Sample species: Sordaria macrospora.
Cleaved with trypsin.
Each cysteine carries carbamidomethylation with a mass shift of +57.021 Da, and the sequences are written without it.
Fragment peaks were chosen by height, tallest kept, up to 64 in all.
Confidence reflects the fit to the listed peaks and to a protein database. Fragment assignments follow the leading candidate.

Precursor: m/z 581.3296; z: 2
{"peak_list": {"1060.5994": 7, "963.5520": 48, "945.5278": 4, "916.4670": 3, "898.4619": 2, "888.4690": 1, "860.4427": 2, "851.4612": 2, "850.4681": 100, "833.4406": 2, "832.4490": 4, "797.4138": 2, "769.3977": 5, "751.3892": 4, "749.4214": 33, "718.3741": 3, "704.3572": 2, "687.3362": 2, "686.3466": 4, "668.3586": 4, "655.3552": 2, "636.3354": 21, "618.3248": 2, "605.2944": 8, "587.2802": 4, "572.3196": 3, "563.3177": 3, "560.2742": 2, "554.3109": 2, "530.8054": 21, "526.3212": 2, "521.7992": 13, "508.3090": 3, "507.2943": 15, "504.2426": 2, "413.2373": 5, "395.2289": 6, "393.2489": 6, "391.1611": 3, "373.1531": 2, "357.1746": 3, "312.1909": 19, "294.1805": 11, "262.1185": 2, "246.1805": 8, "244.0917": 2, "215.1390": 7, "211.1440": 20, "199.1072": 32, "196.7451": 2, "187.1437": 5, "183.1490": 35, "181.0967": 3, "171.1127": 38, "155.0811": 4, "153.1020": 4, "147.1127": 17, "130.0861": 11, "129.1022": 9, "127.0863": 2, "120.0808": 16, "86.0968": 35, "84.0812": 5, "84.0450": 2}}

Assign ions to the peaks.
y1 (147.1127); y2 (246.1805); y3 (393.2489); y4 (507.2943); y5 (636.3354); y6 (749.4214); y7 (850.4681); y8 (963.5520); y9 (1060.5994); y9++ (530.8054); b2 (199.1072); b3 (312.1909); b4 (413.2373); b5 (526.3212); b6 (655.3552); b7 (769.3977); b8 (916.4670); y1-H2O (129.1022); y1-NH3 (130.0861); y5-H2O (618.3248); y7-H2O (832.4490); y7-NH3 (833.4406); y8-H2O (945.5278); y9-H2O++ (521.7992); b2-H2O (181.0967); b3-H2O (294.1805); b4-H2O (395.2289); b5-H2O (508.3090); b7-H2O (751.3892); b8-H2O (898.4619); a2 (171.1127); prec-H2O++ (572.3196); PL-CO internal (183.1490); LT-CO internal (187.1437); PL internal (211.1440); LT internal (215.1390); EN internal (244.0917); NF internal (262.1185); LEN internal (357.1746); ENF internal (391.1611); LENF internal (504.2426); PLTLEN internal (668.3586); imm(E-H2O) (84.0450); imm(K-NH3) (84.0812); imm(L/I) (86.0968); imm(F) (120.0808)

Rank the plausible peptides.
TPLTLENFVK 99%

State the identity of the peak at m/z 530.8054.
The peak at m/z 530.8054 is the ion y9++, which here means the last 9 residues (PLTLENFVK), charge 2+.

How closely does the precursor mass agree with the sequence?
+0.4 ppm, based on a calculated m/z of 581.3293.